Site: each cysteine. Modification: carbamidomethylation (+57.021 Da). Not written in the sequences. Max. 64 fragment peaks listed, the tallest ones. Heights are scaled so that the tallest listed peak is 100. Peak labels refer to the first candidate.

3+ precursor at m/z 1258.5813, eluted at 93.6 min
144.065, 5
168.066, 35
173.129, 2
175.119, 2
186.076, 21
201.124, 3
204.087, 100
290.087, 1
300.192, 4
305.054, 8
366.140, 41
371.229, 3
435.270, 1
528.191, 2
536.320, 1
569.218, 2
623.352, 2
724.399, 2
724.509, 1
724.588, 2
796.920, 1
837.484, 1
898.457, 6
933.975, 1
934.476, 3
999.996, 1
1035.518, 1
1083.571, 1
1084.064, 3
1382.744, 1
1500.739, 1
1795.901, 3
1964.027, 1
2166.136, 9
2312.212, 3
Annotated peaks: no assignments
Proposed peptide: no reliable match

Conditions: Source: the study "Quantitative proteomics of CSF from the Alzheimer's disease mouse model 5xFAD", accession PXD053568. The sample was taken from Mus musculus. The study tests how amyloid pathology in the 5xFAD Alzheimer's disease mouse model changes the cerebrospinal fluid proteome, using an improved CSF collection method. CSF from 7-month-old 5xFAD mice and wild-type littermates (n = 5 each) was analysed by label-free LC-MS/MS with both data-dependent and data-independent acquisition. Protein digestion was performed with trypsin. Measured on Q Exactive HF (HCD).